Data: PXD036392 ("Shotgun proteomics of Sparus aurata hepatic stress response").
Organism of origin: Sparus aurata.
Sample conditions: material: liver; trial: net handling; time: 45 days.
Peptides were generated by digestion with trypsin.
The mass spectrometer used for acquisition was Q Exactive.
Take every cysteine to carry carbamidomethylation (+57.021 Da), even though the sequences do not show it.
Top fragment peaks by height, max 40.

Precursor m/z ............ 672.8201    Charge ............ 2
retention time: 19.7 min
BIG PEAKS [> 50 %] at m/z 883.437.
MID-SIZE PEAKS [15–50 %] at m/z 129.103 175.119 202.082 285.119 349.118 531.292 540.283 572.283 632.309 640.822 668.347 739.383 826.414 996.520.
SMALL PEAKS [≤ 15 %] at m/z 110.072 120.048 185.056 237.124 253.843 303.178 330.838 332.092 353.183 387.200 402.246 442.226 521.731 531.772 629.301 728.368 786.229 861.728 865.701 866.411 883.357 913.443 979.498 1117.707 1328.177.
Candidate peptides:
1. SNM[Oxidation]LGSAHEVQR 99%
Modified residues: oxidation on M3
Calculated mass: 1343.6252 Da
Mass error: +0.3 ppm
Backbone bonds with an ion: 11 of 11
Source protein: Spectrin alpha chain, non-erythrocytic 1 (SPTAN1, A0A671Y1K4)
Residues: 1251-1262
Stretches of unproven order: none
Annotation:
mz,ion
110.072,imm H
175.119,y1
185.056,b2-17
202.082,b2
285.119,b3-64
303.178,y2
332.092,b3-17
349.118,b3
402.246,y3
442.226,y8^2
521.731,b10^2
531.292,y4
540.283,y10-64^2
572.283,y10^2
629.301,y11^2
640.822,prec-64^2
668.347,y5
739.383,y6
826.414,y7
866.411,y8-17
883.437,y8
979.498,y9-17
996.520,y9